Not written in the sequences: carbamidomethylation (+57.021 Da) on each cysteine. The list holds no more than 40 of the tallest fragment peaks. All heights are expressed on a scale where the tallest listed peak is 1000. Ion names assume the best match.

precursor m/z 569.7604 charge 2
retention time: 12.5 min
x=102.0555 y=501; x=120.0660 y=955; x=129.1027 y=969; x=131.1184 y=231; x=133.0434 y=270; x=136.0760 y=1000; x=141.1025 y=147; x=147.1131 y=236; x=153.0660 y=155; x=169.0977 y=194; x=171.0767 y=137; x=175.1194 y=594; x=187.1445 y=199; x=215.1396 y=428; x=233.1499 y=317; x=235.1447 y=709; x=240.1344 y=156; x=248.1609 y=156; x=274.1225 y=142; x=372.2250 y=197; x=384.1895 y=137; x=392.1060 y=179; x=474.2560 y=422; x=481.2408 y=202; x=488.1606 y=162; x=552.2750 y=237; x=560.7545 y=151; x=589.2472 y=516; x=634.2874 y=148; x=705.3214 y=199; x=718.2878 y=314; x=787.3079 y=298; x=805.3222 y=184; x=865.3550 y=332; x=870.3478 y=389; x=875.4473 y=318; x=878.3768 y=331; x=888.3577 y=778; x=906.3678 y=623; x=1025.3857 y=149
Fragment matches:
y1 120.0660
y2 233.1499
b5 589.2472
b6 718.2878
b7 805.3222
b8 906.3678
y1-H2O 102.0555
y2-H2O 215.1396
b2-H2O 240.1344
b7-H2O 787.3079
b8-H2O 888.3577
a8 878.3768
parent-H2O^2 560.7545
Candidates, best first:
1. KEESDESTLT - 0.99
Modified residues: none | Chemical formula: C45H75N11O23 | Error: +2.2 ppm | Explained intensity: 40% | Backbone bonds with an ion: 5 of 9 | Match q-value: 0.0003 | Precursor neutral mass: 1137.506 Da | Residues whose order the peaks leave open: K1-D5

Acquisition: Derived from Actinia fragacea. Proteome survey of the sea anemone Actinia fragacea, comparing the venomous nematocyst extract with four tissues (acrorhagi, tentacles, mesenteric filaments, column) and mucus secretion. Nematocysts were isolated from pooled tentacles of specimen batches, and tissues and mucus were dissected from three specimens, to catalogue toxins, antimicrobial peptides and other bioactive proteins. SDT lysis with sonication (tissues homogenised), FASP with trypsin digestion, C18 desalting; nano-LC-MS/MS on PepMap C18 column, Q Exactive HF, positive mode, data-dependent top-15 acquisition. Experimental condition: extract: SDT buffer protein extract, trypsin digest. The digest was prepared with trypsin. Tandem mass spectra were obtained on Q Exactive HF by means of HCD fragmentation.